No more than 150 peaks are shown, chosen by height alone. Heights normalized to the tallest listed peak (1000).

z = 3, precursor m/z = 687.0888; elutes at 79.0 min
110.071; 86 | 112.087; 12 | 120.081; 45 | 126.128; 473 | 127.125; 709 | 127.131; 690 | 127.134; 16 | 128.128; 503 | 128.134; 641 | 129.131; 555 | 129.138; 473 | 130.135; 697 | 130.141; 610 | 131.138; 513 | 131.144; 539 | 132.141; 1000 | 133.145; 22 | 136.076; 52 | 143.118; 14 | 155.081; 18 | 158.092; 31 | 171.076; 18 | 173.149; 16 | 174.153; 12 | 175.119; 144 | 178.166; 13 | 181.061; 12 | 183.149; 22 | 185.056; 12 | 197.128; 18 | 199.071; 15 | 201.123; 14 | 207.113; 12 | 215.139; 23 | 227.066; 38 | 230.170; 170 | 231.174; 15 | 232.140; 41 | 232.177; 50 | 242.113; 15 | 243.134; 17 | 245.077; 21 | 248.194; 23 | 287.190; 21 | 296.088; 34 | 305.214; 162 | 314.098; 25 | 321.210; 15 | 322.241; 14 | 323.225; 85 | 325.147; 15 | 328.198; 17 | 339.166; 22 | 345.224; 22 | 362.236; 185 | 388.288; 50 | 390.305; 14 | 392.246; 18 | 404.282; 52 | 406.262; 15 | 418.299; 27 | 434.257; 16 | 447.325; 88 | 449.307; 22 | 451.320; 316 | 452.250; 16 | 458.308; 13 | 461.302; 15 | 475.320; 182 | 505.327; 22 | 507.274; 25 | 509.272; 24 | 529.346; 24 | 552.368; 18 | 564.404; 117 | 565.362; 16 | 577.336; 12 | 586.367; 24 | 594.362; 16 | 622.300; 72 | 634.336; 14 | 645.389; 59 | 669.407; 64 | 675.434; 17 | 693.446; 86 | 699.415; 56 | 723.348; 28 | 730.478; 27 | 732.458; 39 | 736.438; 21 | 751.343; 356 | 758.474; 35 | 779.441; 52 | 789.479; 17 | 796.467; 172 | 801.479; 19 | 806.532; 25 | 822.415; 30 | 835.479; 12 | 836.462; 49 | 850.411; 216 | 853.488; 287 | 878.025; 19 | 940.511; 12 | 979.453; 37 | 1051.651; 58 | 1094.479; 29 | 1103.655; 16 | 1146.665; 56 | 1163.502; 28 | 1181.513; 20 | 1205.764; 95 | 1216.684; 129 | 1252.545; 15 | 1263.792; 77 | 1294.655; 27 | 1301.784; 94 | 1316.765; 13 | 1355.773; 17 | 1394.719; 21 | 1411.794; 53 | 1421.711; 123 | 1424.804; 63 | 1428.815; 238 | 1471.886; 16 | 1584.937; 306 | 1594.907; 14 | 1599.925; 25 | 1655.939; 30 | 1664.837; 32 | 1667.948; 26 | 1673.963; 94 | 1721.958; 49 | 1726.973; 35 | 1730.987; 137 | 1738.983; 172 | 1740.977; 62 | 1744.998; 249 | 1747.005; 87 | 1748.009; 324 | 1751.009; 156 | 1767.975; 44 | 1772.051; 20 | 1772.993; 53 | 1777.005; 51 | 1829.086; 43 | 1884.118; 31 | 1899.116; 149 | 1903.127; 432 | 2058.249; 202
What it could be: not identified

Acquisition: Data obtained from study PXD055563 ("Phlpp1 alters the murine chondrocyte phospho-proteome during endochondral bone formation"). The origin of the sample is Mus musculus. The peptides result from digestion with trypsin. What were the spectra measured on? Orbitrap Fusion Lumos.